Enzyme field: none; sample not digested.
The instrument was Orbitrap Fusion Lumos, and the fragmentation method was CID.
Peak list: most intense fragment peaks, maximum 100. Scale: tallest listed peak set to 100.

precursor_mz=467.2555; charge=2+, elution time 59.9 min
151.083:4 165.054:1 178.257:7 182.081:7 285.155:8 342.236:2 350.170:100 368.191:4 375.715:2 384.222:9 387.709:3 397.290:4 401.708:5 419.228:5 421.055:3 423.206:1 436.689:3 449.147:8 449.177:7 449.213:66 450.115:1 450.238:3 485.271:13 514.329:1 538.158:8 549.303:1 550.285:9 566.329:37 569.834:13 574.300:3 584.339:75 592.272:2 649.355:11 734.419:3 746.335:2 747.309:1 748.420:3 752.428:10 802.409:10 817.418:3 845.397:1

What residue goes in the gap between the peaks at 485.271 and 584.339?
Gap of 99.068 observed, consistent with residue mass 99.068 for valine (V).

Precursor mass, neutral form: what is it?
The calculation (m/z − 1.00728) × 2 returns 932.496 Da.

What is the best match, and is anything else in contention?
NAVVTVPAY
ID confidence: very strong
Close rivals: -

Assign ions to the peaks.
350.17 y3 | 584.34 b6 | 566.33 b6-18 | 485.27 b5 | 649.36 y6 | 752.43 b8 | 550.29 y5 | 384.22 b4 | 285.16 b3 | 182.08 y1 | 748.42 y7 | 734.42 b8-18

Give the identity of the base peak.
m/z: 350.170 | Ion: y3 | Description: the last 3 residues (PAY), charge 1+

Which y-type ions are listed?
y1, y3, y5, y6 and y7.